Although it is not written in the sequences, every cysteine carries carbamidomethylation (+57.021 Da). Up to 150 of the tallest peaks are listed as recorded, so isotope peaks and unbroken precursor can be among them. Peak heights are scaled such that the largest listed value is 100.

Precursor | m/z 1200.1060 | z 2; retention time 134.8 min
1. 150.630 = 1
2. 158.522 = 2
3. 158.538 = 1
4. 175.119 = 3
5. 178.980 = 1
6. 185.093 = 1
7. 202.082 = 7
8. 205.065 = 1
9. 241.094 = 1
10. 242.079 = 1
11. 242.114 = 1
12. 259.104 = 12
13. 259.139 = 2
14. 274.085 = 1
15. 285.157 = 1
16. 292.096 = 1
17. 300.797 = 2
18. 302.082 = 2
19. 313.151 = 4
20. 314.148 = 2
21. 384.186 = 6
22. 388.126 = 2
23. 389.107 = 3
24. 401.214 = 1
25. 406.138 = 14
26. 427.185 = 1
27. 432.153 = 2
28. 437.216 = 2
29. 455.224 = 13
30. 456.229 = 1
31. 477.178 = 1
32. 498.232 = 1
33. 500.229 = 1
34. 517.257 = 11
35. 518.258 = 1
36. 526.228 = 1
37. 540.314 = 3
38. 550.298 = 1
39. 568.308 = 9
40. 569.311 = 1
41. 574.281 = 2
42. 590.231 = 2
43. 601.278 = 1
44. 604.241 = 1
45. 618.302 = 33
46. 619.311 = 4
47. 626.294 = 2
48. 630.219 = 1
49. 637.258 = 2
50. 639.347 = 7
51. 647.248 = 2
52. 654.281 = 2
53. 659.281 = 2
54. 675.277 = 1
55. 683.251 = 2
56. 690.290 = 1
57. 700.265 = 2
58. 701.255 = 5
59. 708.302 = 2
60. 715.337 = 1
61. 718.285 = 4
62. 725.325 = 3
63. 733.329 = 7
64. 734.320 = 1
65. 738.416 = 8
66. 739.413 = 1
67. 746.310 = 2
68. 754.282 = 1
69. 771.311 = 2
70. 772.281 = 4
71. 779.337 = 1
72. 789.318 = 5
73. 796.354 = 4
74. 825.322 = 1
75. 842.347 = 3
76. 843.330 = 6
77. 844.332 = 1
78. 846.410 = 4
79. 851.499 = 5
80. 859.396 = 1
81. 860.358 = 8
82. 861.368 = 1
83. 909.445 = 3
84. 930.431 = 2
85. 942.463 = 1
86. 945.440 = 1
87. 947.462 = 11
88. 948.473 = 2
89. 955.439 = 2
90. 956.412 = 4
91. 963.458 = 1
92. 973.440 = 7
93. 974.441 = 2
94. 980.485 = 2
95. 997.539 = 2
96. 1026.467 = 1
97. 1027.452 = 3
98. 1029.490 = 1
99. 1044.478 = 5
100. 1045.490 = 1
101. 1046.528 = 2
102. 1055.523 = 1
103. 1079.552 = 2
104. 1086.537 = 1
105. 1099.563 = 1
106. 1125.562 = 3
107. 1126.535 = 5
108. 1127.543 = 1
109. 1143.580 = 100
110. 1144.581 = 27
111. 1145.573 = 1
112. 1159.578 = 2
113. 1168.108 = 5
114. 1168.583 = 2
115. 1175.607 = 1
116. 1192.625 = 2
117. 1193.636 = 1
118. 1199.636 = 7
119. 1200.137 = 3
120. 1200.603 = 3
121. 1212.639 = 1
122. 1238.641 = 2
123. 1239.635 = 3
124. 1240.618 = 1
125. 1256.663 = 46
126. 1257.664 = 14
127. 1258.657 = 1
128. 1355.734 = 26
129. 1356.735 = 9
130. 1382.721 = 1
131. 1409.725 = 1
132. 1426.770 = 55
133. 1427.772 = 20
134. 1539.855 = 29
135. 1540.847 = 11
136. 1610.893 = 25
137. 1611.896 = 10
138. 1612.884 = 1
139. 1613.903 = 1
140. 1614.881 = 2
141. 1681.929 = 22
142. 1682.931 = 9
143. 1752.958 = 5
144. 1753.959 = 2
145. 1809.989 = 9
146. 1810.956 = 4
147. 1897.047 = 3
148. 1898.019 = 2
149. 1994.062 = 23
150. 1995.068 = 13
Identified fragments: 175.119 y1 +R, 517.257 y4 +PMN, 618.302 y5 +T, 733.329 y6 +D, 846.410 y7 +L, 947.462 y8 +T, 1046.528 y9 +V, 1143.580 y10 +P, 1256.663 y11 +L, 1355.734 y12 +V, 1426.770 y13 +A, 1539.855 y14 +I, 1610.893 y15 +A, 1681.929 y16 +A, 1752.958 y17 +A, 1809.989 y18 +G, 1994.062 y20 +PS, 997.539 y20++, 1099.563 y22++ +GM(ox), 202.082 b2 +NS, 259.104 b3 +G, 406.138 b4 +M(ox), 647.248 b7 +PSG, 718.285 b8 +A, 789.318 b9 +A, 860.358 b10 +A, 973.440 b11 +I, 1044.478 b12 +A, 500.229 y4-NH3, 601.278 y5-NH3, 930.431 y8-NH3, 1125.562 y10-H2O, 1239.635 y11-NH3, 241.094 b3-H2O, 242.079 b3-NH3, 388.126 b4-H2O, 526.228 b6-CH4SO, 630.219 b7-NH3, 654.281 b8-CH4SO, 700.265 b8-H2O, 701.255 b8-NH3, 725.325 b9-CH4SO, 771.311 b9-H2O, 796.354 b10-CH4SO, 842.347 b10-H2O, 843.330 b10-NH3, 909.445 b11-CH4SO, 955.439 b11-H2O, 956.412 b11-NH3, 980.485 b12-CH4SO, 1026.467 b12-H2O, 1027.452 b12-NH3, 1079.552 b13-CH4SO, 1192.625 b14-CH4SO, 690.290 a8, 945.440 a11, 1168.108 precursor-CH4SO++, 185.093 internal PS, 205.065 internal GM(ox), 242.114 internal PSG, 274.085 internal SGM(ox)-H2O, 292.096 internal SGM(ox), 313.151 internal PSGA, 384.186 internal PSGAA, 455.224 internal PSGAAA, 456.229 internal PSGAAA iso1, 518.258 y4 iso1, 619.311 y5 iso1, 844.332 b10-NH3 iso1, 861.368 b10 iso1, 948.473 y8 iso1, 974.441 b11 iso1, 1045.490 b12 iso1, 1144.581 y10 iso1, 1193.636 b14-CH4SO iso1, 1257.664 y11 iso1, 1258.657 y11 iso2, 1356.735 y12 iso1, 1427.772 y13 iso1, 1540.847 y14 iso1, 1611.896 y15 iso1, 1682.931 y16 iso1, 1753.959 y17 iso1, 1995.068 y20 iso1
Top candidate: NSGM(ox)PSGAAAIAVLPVTLDTPMNR (prob. 99%)
Elemental formula: C101H171N29O34S2 | Calculated mass: 2398.1985 Da | Precursor error: -0.4 ppm | Intensity explained: 84% | Bond coverage: 19 of 23 | Order not fixed by the main ion series: N1-S2, P5-S6, P21-N23

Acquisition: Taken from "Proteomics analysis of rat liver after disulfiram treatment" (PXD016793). Taxon: Rattus norvegicus. Recorded for this sample: strain: Sprague-Dawley; material: liver; treatment: disulfiram; dose: 100 mg/kg body weight; medium: standard diet; time: 12 weeks. Proteolysis: trypsin. Mass spectrometer Q Exactive, fragmentation HCD.